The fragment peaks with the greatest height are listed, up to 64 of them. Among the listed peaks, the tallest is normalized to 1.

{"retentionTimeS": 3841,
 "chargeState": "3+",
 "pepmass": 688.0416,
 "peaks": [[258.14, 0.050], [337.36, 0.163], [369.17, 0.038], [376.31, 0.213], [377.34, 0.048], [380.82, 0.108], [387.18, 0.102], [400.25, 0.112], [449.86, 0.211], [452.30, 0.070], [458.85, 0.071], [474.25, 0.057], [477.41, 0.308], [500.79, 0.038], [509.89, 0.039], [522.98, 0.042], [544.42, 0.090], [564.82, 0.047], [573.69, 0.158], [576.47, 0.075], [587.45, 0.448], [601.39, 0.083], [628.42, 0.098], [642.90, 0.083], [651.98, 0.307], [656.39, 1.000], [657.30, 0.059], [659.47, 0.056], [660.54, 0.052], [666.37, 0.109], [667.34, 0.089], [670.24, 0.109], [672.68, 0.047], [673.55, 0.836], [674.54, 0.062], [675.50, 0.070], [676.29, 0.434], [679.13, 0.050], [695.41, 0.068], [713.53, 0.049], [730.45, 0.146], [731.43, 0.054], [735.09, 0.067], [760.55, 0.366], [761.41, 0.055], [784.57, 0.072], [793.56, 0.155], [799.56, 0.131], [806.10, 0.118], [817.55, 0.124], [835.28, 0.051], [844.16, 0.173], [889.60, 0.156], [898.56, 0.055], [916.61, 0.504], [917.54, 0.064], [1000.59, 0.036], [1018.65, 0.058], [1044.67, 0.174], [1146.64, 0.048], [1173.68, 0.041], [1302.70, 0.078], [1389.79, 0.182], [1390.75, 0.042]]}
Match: (tmt)-GSAVDASVQEESPVTK(tmt) 99%
Theoretical neutral mass: 2061.0996 Da | Mass error: +1.7 ppm | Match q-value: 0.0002 | Source protein: Pericentrin (PCNT, O95613) | Precursor neutral mass: 2061.103 Da | Residues whose order the peaks leave open: G1-V4
Explained peaks: y4++ = 337.36; y1+ = 376.31; y1+ M+1 = 377.34; y5++ = 380.82; b8-H2O++ = 449.86; b8++ = 458.85; y2+ = 477.41; y7++ = 509.89; b9++ = 522.98; b4+ = 544.42; y8++ = 573.69; y3+ = 576.47; b10++ = 587.45; b11-H2O++ = 642.90; b11++ = 651.98; b5+ = 659.47; y4+ = 673.55; y4+ M+1 = 674.54; b12++ = 695.41; b6+ = 730.45; b6+ M+1 = 731.43; b13-H2O++ = 735.09; y5+ = 760.55; y5+ M+1 = 761.41; b14-H2O++ = 784.57; b14++ = 793.56; b7-H2O+ = 799.56; b7+ = 817.55; b15++ = 844.16; y6+ = 889.60; b8-H2O+ = 898.56; b8+ = 916.61; b8+ M+1 = 917.54; y7-H2O+ = 1000.59; y7+ = 1018.65; b9+ = 1044.67; y8+ = 1146.64; b10+ = 1173.68; b11+ = 1302.70; b12+ = 1389.79; b12+ M+1 = 1390.75

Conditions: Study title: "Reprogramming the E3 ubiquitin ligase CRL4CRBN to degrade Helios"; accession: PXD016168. Species sampled: Homo sapiens. Sample details: run type: fraction series; strain: Jurkat; material: cells; health: T-cell acute lymphoblastic leukemia cell line; time: 4 hours; tmt channels: vehicle (DMSO) x3, ALV1 1 µM, ALV2 1 µM; fraction: 20. Digestion enzyme: trypsin. Setup: Orbitrap Fusion Lumos, CID. Fragments were measured at unit resolution, so match them within 0.5 m/z.